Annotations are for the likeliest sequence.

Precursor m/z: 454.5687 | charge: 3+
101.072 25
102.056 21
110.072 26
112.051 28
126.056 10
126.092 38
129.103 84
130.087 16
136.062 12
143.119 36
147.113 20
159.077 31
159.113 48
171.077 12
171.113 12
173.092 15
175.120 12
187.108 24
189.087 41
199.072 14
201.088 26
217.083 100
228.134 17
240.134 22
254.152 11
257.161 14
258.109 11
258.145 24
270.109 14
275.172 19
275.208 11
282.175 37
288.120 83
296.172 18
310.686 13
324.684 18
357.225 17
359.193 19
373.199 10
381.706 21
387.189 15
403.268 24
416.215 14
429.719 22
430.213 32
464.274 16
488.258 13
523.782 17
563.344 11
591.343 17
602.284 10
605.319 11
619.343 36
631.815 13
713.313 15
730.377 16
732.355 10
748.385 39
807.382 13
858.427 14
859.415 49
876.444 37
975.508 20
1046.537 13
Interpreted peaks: 147.113 is y1, 275.172 is y2, 403.268 is y3, 619.343 is y5, 748.385 is y6, 876.444 is y7, 975.508 is y8, 488.258 is y8 2+, 523.782 is y9 2+, 631.815 is y11 2+, 187.108 is b2, 387.189 is b4, 129.103 is y1-H2O, 130.087 is y1-NH3, 257.161 is y2-H2O, 258.145 is y2-NH3, 730.377 is y6-H2O, 858.427 is y7-H2O, 859.415 is y7-NH3, 429.719 is y7-H2O 2+, 430.213 is y7-NH3 2+, 159.113 is a2, 359.193 is a4, 270.109 is internal SEA-H2O, 288.120 is internal SEA, 101.072 is immonium Q, 102.056 is immonium E
Rank 1: VSEAVQESEKQK
How sure: 0.99
Error: +0.6 ppm; Matched intensity: 50%; Bonds covered: 10 of 11; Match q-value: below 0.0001; Protein match: Valine--tRNA ligase, mitochondrial (cyt-20, P28350); Location: 1059-1070; Observed mass: 1360.684 Da

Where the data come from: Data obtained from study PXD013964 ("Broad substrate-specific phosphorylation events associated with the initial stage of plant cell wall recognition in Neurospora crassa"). Species: Neurospora crassa. The sample: strain: FGSC 2489; genotype: wild type; medium: Vogel's salts, pre-grown on 2% sucrose; treatment: D-xylose; dose: 2 mM; time: 2 minute. The proteins were cleaved with trypsin. The experiment used Q Exactive as its mass spectrometer.